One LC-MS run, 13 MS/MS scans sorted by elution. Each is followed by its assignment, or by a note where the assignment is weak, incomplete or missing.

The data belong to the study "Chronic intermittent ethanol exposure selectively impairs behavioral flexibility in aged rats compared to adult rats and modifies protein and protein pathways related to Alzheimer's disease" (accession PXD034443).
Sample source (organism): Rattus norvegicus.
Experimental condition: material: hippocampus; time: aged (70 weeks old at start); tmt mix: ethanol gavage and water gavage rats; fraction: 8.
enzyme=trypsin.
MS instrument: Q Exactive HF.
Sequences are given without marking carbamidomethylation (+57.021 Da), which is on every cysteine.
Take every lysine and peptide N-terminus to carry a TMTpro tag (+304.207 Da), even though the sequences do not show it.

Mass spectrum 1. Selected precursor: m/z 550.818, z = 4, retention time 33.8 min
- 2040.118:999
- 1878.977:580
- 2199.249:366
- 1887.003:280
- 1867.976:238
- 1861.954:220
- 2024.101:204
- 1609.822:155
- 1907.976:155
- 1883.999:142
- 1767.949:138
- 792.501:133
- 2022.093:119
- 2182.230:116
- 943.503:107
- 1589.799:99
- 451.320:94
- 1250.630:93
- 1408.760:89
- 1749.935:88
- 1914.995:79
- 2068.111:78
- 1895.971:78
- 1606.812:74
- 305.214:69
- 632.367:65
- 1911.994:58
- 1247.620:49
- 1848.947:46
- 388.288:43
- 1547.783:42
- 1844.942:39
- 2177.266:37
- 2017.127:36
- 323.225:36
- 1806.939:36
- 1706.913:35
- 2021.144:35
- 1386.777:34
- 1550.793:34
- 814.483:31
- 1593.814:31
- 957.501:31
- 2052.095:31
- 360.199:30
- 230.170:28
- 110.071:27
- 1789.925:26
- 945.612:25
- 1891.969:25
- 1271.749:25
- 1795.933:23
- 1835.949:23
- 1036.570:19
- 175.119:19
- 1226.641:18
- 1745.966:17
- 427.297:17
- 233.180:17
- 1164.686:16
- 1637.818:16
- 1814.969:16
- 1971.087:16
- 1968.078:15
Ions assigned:
451.32 y1 +K
792.50 y4 +ANR
1036.57 y6 +ED
1164.69 b4
1408.76 b6 +ED
1749.94 b9 +ANR
305.21 tag ion
Best hit: YLKEEDANRK plus a sodium ion in place of a proton (+21.982 Da), site not determined (low)

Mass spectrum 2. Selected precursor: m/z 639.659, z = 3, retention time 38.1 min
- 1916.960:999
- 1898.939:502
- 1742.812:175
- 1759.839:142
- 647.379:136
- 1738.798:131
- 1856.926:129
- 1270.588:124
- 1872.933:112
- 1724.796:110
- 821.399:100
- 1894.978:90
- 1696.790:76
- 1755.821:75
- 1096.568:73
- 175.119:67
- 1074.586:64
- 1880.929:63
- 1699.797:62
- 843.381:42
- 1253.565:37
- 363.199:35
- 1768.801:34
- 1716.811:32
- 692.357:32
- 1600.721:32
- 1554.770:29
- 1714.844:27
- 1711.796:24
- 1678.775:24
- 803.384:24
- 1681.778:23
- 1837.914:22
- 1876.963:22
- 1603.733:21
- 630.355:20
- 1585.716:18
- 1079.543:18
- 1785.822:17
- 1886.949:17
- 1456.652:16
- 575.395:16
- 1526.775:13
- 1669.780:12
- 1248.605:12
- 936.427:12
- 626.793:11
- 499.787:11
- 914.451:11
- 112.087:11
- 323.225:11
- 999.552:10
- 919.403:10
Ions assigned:
175.12 y1 +R
363.20 y3 +ST
692.36 y6 +SLE
821.40 y7 +E
1270.59 y11
1456.65 y13 +AD
647.38 b3 +RAD
1096.57 b7
1554.77 b11
803.38 y7-H2O
1253.57 y11-NH3
626.79 y11-H2O++
630.36 b3-NH3
1079.54 b7-NH3
1526.78 a11
1916.96 precursor
112.09 immonium R-NH3
Best hit: RADQLADESLESTR with a sodium ion in place of a proton (+21.982 Da); the site is not settled (low)

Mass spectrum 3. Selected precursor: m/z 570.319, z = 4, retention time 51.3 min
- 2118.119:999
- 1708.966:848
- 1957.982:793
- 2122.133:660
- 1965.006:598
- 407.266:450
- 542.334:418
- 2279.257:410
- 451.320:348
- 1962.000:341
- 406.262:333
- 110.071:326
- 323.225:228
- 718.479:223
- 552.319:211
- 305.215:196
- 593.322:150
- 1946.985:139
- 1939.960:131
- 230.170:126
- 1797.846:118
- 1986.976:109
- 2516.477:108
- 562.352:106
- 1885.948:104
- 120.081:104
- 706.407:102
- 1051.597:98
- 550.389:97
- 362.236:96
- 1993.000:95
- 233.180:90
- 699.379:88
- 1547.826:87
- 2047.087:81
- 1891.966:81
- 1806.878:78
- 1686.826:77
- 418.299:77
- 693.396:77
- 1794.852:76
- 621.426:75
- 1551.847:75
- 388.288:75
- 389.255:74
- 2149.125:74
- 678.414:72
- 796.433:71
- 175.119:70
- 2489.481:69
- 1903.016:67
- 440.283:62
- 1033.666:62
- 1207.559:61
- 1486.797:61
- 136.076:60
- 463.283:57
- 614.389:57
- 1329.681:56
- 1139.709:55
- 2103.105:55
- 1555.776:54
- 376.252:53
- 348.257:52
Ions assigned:
451.32 y1 +K
1486.80 y7
1903.02 y11
376.25 b1 +A
463.28 b2 +S
562.35 b3 +V
693.40 b4 +M
1207.56 b8
348.26 a1
136.08 immonium Y
305.22 tag ion
Best hit: ASVMVYDDTSKK plus a sodium ion in place of a proton (+21.982 Da), site not determined (low)

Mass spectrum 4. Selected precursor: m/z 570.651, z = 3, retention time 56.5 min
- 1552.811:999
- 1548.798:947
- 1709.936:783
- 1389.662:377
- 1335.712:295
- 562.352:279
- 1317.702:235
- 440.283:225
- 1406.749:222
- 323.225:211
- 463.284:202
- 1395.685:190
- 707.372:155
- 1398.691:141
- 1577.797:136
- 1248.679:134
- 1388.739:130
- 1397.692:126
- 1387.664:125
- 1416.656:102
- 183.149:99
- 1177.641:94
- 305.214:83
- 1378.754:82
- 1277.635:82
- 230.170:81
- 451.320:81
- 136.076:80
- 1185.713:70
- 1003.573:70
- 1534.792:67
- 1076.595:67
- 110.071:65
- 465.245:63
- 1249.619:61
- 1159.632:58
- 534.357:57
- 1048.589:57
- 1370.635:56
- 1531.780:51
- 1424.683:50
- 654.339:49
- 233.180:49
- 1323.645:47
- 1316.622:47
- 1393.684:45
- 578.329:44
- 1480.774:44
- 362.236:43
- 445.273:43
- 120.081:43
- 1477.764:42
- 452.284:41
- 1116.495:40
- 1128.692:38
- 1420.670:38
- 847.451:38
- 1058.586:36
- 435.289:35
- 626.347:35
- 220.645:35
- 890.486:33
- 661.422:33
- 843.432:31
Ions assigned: no ion series assigned
Best hit: unknown

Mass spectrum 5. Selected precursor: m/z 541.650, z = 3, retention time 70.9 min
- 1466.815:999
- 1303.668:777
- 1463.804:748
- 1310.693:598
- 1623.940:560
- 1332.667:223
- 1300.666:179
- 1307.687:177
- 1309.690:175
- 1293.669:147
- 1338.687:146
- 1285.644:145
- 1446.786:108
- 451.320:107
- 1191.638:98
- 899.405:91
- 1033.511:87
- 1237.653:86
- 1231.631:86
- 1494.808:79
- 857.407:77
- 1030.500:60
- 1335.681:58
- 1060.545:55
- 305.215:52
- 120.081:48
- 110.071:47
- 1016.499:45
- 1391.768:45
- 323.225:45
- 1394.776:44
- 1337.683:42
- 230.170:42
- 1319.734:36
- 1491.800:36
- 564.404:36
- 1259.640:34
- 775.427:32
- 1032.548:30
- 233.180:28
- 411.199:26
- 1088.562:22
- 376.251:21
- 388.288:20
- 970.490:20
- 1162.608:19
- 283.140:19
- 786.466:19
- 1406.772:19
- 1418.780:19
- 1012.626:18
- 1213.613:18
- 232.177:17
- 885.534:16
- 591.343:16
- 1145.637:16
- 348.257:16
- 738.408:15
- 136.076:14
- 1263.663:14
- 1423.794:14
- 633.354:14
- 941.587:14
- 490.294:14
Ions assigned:
451.32 y1 +K
564.40 y2 +L
786.47 y4 +AE(+21.98)
885.53 y5 +V
376.25 b1 +A
490.29 b2 +N
591.34 b3 +T
738.41 b4 +F
348.26 a1
120.08 immonium F
305.22 tag ion
Best hit: ANTFVAELK and a sodium ion in place of a proton (+21.982 Da), position not fixed by the fragments (low)

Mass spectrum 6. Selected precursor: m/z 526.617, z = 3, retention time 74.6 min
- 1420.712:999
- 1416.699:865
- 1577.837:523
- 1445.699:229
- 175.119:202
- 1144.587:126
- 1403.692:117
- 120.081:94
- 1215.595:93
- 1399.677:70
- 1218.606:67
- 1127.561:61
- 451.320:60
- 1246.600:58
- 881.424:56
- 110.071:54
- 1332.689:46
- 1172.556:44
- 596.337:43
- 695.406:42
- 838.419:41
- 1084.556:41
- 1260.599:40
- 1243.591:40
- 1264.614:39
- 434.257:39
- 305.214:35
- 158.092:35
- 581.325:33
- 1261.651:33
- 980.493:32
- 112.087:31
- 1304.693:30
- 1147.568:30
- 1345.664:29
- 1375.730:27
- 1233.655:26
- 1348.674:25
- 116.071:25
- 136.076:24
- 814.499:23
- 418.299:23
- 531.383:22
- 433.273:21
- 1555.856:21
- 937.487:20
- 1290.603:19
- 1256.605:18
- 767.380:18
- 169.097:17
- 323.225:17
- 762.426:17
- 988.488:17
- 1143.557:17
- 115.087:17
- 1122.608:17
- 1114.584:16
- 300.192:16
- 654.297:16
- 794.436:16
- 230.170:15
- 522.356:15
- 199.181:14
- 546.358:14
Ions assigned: no ion series assigned
Best hit: none found

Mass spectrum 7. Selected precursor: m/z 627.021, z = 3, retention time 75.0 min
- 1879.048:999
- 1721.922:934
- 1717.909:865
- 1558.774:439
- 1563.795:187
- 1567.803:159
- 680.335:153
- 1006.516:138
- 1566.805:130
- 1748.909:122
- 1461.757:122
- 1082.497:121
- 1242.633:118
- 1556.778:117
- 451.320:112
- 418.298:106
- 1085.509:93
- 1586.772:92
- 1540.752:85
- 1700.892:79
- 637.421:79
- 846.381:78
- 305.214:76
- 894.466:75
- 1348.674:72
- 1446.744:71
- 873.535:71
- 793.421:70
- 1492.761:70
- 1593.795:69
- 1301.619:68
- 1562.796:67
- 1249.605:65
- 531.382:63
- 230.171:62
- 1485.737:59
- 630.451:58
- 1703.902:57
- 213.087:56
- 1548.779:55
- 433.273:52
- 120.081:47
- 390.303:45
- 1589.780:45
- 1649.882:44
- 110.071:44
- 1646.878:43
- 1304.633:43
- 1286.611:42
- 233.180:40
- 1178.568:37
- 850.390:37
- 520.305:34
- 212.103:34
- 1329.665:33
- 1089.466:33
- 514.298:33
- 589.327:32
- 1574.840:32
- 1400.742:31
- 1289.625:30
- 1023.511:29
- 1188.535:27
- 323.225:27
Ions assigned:
451.32 y1 +K
637.42 y3 +SV
1006.52 y6 +TMD(+21.98)
1178.57 y8 +GD
1249.61 y9 +A
1348.67 y10 +V
1461.76 y11 +L
418.30 b1 +I
531.38 b2 +L
630.45 b3 +V
873.54 b6 +AGD
1242.63 b9 +TMD(+21.98)
1329.67 b10 +S
390.30 a1
1879.05 precursor
305.21 tag ion
Best hit: ILVAGDTMDSVK and a sodium ion in place of a proton (+21.982 Da), position not fixed by the fragments (high)
Source protein: AP-2 complex subunit alpha-2 (Ap2a2, P18484)

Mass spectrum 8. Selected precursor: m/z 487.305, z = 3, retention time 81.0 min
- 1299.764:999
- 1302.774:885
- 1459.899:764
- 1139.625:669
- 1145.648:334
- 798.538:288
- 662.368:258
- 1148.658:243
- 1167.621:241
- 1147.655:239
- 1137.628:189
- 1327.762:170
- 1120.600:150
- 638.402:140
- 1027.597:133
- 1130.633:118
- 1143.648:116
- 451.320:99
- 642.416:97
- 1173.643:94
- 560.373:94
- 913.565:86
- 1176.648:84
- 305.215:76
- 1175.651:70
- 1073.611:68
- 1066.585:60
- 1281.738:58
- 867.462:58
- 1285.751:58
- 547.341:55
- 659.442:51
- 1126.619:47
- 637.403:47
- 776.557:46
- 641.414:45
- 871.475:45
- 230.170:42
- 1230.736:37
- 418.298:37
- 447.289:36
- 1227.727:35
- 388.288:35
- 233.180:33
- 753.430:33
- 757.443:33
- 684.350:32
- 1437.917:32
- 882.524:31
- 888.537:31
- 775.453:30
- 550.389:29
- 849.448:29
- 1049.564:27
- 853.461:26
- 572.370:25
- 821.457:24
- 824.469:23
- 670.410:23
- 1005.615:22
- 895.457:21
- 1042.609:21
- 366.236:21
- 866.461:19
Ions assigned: no ion series assigned
Best hit: not identified

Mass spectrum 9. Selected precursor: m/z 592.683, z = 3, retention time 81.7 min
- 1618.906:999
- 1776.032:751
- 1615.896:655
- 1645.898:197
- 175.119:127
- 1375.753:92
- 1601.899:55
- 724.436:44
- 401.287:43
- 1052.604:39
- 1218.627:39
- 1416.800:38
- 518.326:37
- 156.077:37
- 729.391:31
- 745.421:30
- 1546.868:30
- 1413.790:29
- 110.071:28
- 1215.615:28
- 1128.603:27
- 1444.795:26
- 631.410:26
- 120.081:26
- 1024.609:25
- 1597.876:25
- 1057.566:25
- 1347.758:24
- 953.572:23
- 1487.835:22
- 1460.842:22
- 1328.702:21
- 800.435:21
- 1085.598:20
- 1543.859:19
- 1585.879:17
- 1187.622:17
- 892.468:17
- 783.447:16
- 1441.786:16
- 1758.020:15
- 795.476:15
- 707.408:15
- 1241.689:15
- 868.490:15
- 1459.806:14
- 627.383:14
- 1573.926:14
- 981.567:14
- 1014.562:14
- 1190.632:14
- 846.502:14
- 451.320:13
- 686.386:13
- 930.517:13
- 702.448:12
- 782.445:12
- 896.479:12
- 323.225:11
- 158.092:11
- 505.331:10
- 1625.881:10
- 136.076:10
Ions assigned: no ion series assigned
Best hit: no reliable match

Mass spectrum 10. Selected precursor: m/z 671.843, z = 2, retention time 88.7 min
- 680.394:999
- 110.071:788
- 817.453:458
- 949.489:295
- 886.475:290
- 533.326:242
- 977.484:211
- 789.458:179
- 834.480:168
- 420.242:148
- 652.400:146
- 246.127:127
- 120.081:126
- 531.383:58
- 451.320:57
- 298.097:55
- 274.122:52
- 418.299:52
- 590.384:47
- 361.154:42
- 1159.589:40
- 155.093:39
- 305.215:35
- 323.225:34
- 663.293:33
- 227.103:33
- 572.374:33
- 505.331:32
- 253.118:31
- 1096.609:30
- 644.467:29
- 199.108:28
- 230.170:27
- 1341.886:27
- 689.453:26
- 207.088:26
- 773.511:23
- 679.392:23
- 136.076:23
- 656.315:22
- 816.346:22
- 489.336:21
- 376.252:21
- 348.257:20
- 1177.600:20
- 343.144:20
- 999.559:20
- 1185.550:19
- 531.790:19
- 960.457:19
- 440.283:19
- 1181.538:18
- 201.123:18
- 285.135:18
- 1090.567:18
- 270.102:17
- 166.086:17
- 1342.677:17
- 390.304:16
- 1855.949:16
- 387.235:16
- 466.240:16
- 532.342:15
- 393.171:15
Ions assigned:
166.09 y1 +F
253.12 y2 +S
663.29 y5 +HCL
420.24 b1 +D
533.33 b2 +L
680.39 b3 +F
817.45 b4 +H
977.48 b5 +C
1090.57 b6 +L
1177.60 b7 +S
1159.59 b7-H2O
505.33 a2
652.40 a3
789.46 a4
949.49 a5
1342.68 precursor
201.12 LS internal
246.13 CL-CO internal
270.10 HC-CO internal
274.12 CL internal
285.14 FH internal
298.10 HC internal
343.14 CLS-H2O internal
361.15 CLS internal
110.07 immonium H
120.08 immonium F
305.22 tag ion
Best hit: DLFHCLSF (very high)
Calculated mass: 1341.6712 Da
Cleavages seen: 7 of 7
Residues the ladder does not order: none

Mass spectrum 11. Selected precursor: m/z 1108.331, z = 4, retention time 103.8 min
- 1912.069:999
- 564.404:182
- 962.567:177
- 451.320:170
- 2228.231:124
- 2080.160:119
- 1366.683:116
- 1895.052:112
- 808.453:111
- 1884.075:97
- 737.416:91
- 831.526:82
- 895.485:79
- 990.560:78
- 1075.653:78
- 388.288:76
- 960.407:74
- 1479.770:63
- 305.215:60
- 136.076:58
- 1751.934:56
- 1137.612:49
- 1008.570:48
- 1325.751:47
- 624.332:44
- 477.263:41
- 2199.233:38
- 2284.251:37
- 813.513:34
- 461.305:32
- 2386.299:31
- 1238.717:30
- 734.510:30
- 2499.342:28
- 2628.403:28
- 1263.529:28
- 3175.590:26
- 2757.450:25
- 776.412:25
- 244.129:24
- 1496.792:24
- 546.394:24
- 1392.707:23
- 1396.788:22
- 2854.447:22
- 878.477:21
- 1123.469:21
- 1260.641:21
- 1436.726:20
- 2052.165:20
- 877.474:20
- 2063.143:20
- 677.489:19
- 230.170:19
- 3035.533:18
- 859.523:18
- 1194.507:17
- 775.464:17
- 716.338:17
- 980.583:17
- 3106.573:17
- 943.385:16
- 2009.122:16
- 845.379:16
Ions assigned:
451.32 y1 +K
564.40 y2 +I
677.49 y3 +I
734.51 y4 +G
831.53 y5 +N(-17.03)
962.57 y6 +M
1075.65 y7 +I
1238.72 y8 +Y
1325.75 y9 +S
1396.79 y10 +A
477.26 b2 +GD
624.33 b3 +F
737.42 b4 +L
808.45 b5 +A
895.49 b6 +S
1008.57 b7 +L
1137.61 b8 +E
1366.68 b10 +ND
1479.77 b11 +I
1912.07 b12 +K
2009.12 b13 +P
2080.16 b14 +A
2284.25 b16 +FG
2499.34 b18 +TN
546.39 y2-H2O
877.47 b6-H2O
990.56 b7-H2O
1895.05 b12-NH3
2063.14 b14-NH3
2854.45 b21-NH3
3175.59 b24-NH3
1884.08 a12
2052.17 a14
775.46 NDIK internal
136.08 immonium Y
305.22 tag ion
878.48 b6-H2O M+1
Best hit: GDFLASLENDIKPAFGTNQEDYASYIMN(-17.03)GIIK (moderate)

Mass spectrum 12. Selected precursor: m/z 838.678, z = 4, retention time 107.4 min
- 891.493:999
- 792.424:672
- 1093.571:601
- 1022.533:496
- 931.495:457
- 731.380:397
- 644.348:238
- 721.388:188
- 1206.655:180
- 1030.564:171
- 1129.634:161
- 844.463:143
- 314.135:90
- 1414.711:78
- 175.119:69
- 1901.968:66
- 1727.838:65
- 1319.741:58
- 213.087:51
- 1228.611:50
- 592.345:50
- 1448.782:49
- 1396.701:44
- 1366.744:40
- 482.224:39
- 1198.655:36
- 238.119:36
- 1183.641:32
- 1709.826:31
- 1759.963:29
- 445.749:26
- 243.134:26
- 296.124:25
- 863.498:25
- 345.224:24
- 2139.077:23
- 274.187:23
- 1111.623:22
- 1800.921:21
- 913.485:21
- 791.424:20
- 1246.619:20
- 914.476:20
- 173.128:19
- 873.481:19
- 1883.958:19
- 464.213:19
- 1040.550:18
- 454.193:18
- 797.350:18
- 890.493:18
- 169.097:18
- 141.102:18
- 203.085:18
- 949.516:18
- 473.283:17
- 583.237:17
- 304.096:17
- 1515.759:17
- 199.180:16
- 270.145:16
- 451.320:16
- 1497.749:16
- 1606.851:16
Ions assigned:
175.12 y1 +R
274.19 y2 +V
345.22 y3 +A
592.35 b3 +MGV
721.39 b4 +E
792.42 b5 +A
891.49 b6 +V
1022.53 b7 +M
1093.57 b8 +A
1206.66 b9 +L
1319.74 b10 +L
1448.78 b11 +E
1606.85 b13 +GT
1246.62 y12-NH3
1414.71 y14-NH3
1515.76 y15-NH3
1727.84 y17-NH3
873.48 b6-H2O
1800.92 b15-H2O
1901.97 b16-H2O
863.50 a6
141.10 PA-CO internal
169.10 PA internal
203.09 MA internal
213.09 PD internal
243.13 LE internal
270.15 TPA internal
296.12 TPD-H2O internal
314.14 TPD internal
482.22 PDTPA internal
Best hit: MGVEAVMALLEGTPDTPACVVSLSGN(+0.98)TAVR via the M+1 peak (high)
Calculated mass: 3349.6892 Da
Cleavages seen: 13 of 29
Source protein: ATP-dependent 6-phosphofructokinase, muscle type (Pfkm, P47858)
Residues the ladder does not order: M1-V3, G12-T13, P14-T27

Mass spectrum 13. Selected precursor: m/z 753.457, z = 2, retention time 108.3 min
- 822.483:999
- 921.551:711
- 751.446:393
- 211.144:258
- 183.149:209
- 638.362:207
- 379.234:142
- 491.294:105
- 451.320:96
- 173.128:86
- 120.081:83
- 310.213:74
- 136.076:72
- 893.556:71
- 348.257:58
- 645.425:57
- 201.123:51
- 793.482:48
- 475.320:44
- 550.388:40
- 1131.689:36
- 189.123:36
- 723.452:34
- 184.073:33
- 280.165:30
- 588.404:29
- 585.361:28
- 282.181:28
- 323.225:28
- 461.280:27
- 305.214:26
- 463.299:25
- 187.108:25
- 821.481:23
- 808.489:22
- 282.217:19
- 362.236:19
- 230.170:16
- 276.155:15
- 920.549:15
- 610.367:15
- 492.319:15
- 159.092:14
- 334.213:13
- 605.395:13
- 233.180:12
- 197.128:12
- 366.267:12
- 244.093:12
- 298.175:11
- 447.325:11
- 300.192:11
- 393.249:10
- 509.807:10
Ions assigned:
189.12 y2 +LG
276.16 y3 +S
585.36 y6 +PLV
491.29 b1 +W
638.36 b2 +F
751.45 b3 +L
822.48 b4 +A
921.55 b5 +V
1131.69 b7 +PL
463.30 a1
610.37 a2
723.45 a3
893.56 a5
173.13 SL-CO internal
183.15 PL-CO internal
187.11 VS internal
197.13 VP internal
201.12 SL internal
211.14 PL internal
282.18 LVS-H2O internal
300.19 LVS internal
310.21 VPL internal
120.08 immonium F
159.09 immonium W
305.21 tag ion
Best hit: WFLAVPLVSLG (very high)
Calculated mass: 1504.8978 Da
Cleavages seen: 8 of 10
Source protein: NADH dehydrogenase [ubiquinone] 1 alpha subcomplex subunit 9, mitochondrial (Ndufa9, Q5BK63)
Residues the ladder does not order: P6-L7, L10-G11